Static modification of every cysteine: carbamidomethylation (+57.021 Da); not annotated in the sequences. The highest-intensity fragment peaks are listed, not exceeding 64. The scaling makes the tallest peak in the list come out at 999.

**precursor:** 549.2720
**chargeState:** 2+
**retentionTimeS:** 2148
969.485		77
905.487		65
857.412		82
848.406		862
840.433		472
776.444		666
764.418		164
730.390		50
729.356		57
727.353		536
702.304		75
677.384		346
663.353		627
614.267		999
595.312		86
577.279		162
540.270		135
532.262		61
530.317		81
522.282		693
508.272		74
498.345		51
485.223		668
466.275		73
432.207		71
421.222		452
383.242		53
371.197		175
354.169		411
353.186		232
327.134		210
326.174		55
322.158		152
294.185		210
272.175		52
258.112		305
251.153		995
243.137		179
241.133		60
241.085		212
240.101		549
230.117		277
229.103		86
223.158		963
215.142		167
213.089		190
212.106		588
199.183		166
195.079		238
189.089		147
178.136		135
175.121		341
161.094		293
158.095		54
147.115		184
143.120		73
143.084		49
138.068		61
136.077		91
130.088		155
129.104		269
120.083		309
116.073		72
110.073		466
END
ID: QELLEYM[Oxidation]R 0.99
Modifications: oxidation on M7
Formula: C47H76N12O16S
Calculated monoisotopic mass: 1096.5223 Da
Precursor error: +6.5 ppm
Order not shown by the fragments: none
Fragment ions:
| m/z | ion |
|---|---|
| 614.267 | y4 |
| 485.223 | y3 |
| 776.444 | y6-CH4SO |
| 663.353 | y5-CH4SO |
| 240.101 | b2-H2O |
| 727.353 | y5 |
| 840.433 | y6 |
| 421.222 | y3-CH4SO |
| 354.169 | b3-NH3 |
| 175.121 | y1 |
| 258.112 | b2 |
| 230.117 | a2 |
| 353.186 | b3-H2O |
| 241.085 | b2-NH3 |
| 371.197 | b3 |
| 322.158 | y2 |
| 540.270 | parent-H2O^2 |
| 136.077 | imm. Y |
| 595.312 | b5-H2O |
| 969.485 | y7 |
| 466.275 | b4-H2O |
| 905.487 | y7-CH4SO |
| 158.095 | y1-NH3 |

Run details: This sample is of Homo sapiens origin. Digestion was done with trypsin. The method of fragmentation was HCD.